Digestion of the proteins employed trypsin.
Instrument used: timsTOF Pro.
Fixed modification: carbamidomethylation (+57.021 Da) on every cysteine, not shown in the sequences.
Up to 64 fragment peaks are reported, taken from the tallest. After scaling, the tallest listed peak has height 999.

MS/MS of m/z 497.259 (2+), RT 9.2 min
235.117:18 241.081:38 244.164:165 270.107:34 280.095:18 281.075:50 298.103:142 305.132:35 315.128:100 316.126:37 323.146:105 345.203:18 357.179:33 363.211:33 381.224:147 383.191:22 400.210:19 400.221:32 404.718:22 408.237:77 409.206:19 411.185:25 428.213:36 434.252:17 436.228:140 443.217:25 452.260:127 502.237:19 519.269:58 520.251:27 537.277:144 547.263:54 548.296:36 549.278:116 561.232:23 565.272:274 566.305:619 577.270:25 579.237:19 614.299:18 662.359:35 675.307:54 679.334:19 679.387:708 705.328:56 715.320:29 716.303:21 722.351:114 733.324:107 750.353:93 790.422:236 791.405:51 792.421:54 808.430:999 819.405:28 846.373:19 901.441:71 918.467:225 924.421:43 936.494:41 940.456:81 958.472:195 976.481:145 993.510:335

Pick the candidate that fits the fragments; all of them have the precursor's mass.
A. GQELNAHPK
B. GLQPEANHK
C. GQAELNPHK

The answer is A, GQELNAHPK. The number of matched b and y ions is 11 for A, 1 for B and 4 for C.

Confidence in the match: secure
Interpreted peaks: 235.117 [int(HP)], 244.164 [y2], 298.103 [b3-17], 315.128 [b3], 323.146 [int(NAH)], 357.179 [int(ELN)], 363.211 [y3-18], 381.224 [y3], 400.221 [a4], 404.718 [y7^2], 411.185 [b4-17], 428.213 [b4], 434.252 [y4-18], 436.228 [int(LNAH)], 452.260 [y4], 549.278 [y5-17], 566.305 [y5], 662.359 [y6-17], 679.387 [y6], 722.351 [a7], 733.324 [b7-17], 750.353 [b7], 790.422 [y7-18], 791.405 [y7-17], 808.430 [y7], 918.467 [y8-18], 936.494 [y8], 993.510 [prec]